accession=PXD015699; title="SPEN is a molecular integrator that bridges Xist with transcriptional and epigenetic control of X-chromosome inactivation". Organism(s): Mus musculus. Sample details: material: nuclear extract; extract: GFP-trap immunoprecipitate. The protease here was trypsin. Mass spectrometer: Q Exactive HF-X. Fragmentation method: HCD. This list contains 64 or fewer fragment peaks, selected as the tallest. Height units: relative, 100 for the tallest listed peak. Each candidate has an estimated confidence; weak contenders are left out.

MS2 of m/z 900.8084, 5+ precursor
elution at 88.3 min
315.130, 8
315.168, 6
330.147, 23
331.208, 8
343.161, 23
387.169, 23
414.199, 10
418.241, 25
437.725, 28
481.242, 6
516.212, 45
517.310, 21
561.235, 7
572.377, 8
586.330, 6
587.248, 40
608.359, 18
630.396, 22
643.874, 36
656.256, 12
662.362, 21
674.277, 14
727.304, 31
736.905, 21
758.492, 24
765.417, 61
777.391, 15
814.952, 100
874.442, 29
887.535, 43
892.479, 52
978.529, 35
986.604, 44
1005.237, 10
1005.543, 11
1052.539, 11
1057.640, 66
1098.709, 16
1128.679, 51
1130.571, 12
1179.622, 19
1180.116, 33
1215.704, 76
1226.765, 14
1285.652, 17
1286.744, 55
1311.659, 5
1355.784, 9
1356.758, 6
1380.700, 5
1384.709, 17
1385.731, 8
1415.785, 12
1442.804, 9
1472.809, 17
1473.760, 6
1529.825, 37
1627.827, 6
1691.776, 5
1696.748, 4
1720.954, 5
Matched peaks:
* 330.147 = b3-H2O
* 437.725 = y8²⁺
* 481.242 = y9²⁺
* 662.362 = y6
* 777.391 = y7
* 874.442 = y8
* 1691.776 = b15
* 1696.748 = b29²⁺
Top hit: FAESTEISELSHNFVMVNLEDEEEPRDEDFSPDGGYIPR
Est. probability: 60%